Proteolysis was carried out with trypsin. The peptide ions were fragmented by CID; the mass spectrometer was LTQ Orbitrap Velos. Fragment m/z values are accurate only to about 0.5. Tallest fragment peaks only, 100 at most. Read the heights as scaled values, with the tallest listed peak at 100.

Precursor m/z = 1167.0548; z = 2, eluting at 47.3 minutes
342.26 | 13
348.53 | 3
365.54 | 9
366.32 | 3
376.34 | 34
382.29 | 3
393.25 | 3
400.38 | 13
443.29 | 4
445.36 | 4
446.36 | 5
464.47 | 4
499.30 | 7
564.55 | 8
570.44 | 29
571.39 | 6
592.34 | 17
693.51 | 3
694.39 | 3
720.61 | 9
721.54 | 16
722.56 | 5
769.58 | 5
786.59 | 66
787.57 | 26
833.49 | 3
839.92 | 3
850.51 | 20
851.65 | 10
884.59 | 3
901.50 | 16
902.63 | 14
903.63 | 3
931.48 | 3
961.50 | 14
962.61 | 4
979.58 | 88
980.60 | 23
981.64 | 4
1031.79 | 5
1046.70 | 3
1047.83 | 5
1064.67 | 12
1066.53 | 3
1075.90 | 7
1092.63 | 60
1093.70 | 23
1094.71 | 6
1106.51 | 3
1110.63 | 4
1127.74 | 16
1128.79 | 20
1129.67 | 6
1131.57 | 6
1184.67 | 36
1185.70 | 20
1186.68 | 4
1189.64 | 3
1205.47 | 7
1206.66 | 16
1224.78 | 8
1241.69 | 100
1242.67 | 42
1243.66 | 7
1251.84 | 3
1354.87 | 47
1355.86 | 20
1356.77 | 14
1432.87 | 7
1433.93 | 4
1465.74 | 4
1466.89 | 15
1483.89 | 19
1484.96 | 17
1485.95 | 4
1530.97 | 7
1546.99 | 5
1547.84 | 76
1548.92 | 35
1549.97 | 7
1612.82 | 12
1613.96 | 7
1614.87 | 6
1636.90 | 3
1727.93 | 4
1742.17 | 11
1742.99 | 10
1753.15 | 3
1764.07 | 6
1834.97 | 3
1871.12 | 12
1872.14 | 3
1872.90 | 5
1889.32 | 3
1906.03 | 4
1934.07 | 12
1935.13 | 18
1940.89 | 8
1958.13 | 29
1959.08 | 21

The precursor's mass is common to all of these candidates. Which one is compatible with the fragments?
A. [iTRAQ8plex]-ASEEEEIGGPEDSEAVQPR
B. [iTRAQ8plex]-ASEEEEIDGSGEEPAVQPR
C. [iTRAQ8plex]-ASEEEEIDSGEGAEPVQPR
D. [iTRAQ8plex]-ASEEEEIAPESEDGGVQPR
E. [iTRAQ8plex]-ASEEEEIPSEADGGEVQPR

Selected: A, [iTRAQ8plex]-ASEEEEIGGPEDSEAVQPR. How many b and y ions does each candidate match? 27 for A, 19 for B, 17 for C, 17 for D and 19 for E.

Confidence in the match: confident
Explained peaks: 400.38 y(3), 499.30 y(4), 570.44 y(5), 786.59 y(7), 901.50 y(8), 1127.74 y(10), 1184.67 y(11), 1241.69 y(12), 1354.87 y(13), 1483.89 y(14), 1612.82 y(15), 1871.12 y(17), 1958.13 y(18), 376.34 b(1), 592.34 b(3), 721.54 b(4), 850.51 b(5), 979.58 b(6), 1092.63 b(7), 1206.66 b(9), 1432.87 b(11), 1547.84 b(12), 1834.97 b(15), 1934.07 b(16), 382.29 y(3)-H2O, 769.58 y(7)-NH3, 884.59 y(8)-NH3, 1110.63 y(10)-NH3, 1465.74 y(14)-H2O, 1940.89 y(18)-NH3, 445.36 b(2)-H2O, 446.36 b(2)-NH3, 833.49 b(5)-NH3, 961.50 b(6)-H2O, 1131.57 b(8)-H2O, 693.51 a(4), 1064.67 a(7), 1906.03 a(16), 571.39 y(5) M+1, 722.56 b(4) M+1, 787.57 y(7) M+1, 851.65 b(5) M+1, 962.61 b(6)-H2O M+1, 980.60 b(6) M+1, 1093.70 b(7) M+1, 1185.70 y(11) M+1, 1242.67 y(12) M+1, 1355.86 y(13) M+1, 1433.93 b(11) M+1, 1484.96 y(14) M+1, 1548.92 b(12) M+1, 1613.96 y(15) M+1, 1872.14 y(17) M+1, 1935.13 b(16) M+1, 1959.08 y(18) M+1